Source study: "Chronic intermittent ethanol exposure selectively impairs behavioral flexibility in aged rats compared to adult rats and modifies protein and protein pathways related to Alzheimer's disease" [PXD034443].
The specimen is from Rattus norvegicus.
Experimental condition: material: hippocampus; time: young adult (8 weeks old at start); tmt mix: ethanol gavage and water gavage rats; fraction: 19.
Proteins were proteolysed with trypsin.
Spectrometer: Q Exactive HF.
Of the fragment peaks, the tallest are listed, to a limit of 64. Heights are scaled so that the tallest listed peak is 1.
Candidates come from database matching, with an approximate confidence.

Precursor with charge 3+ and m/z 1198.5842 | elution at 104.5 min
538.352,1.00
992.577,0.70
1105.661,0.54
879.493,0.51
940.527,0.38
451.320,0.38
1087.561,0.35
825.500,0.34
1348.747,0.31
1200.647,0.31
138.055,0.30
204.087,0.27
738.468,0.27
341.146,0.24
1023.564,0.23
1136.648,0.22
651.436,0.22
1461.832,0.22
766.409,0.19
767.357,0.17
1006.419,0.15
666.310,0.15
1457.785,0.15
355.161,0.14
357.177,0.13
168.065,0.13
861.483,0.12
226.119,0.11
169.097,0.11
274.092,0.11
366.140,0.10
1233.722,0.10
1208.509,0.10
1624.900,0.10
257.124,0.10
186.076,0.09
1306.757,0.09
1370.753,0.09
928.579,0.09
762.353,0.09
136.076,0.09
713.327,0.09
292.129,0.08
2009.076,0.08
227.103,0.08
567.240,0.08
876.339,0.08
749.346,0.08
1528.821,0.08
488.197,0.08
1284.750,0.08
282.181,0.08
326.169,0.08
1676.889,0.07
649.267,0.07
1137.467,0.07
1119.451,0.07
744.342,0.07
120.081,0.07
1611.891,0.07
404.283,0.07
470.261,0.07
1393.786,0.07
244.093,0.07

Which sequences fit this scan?
TTTSEELEDMLESGNPAIFASGIIM(+15.99)DSSISK(+304.21) - 0.99

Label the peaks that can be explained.
120.08 = imm. F, 282.18 = int(PAI), 451.32 = y1, 538.35 = y2, 649.27 = b6, 651.44 = y3, 738.47 = y4, 744.34 = b7-H2O, 762.35 = b7, 825.50 = y5, 940.53 = y6, 1006.42 = b9, 1023.56 = y7-CH4SO, 1087.56 = y7, 1119.45 = b10-H2O, 1136.65 = y8-CH4SO, 1137.47 = b10, 1200.65 = y8, 1306.76 = y10-CH4SO, 1370.75 = y10, 1393.79 = y11-CH4SO, 1457.79 = y11, 1528.82 = y12, 1611.89 = y13-CH4SO

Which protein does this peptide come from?
Syntaxin-1A (Stx1a, P32851), residues 159 to 189.

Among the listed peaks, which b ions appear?
b6, b7, b9 and b10.